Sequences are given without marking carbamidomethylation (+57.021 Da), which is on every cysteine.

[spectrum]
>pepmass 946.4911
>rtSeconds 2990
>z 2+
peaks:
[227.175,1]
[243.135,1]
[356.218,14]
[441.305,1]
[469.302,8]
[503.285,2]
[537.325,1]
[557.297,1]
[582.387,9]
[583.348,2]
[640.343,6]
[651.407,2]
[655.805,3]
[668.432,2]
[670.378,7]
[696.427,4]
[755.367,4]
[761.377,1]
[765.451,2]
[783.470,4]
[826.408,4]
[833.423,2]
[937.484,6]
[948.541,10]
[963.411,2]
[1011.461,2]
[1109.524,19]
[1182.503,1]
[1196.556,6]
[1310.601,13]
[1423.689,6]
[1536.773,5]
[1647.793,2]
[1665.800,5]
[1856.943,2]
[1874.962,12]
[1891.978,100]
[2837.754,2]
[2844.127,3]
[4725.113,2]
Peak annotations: {"503.285": "y4+", "640.343": "y5+ +H", "755.367": "y6+ +D", "826.408": "y7+ +A", "1109.524": "y10+ +PGE", "1196.556": "y11+ +S", "1310.601": "y12+ +N", "655.805": "y12++", "1423.689": "y13+ +L", "1536.773": "y14+ +L", "1665.800": "y15+ +E", "833.423": "y15++", "227.175": "b2+ +II", "356.218": "b3+ +E", "469.302": "b4+ +L", "582.387": "b5+ +L", "696.427": "b6+ +N", "783.470": "b7+ +S", "1647.793": "y15-H2O+", "765.451": "b7-H2O+", "441.305": "a4+", "668.432": "a6+", "937.484": "parent-H2O++", "1891.978": "parent+", "243.135": "int. IE"}
Interpretation: IIELLNSPGEADHDQIK
Confidence in the match: leaning, 65%
Alternatives: ILELLNSPGEADHDQIK, doubtful, 35%

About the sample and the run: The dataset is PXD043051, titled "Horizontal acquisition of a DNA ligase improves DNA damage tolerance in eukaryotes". The sample is from Adineta vaga. Recorded for this sample: material: whole animal soluble protein extract. The protease used was trypsin. Recorded on timsTOF Pro.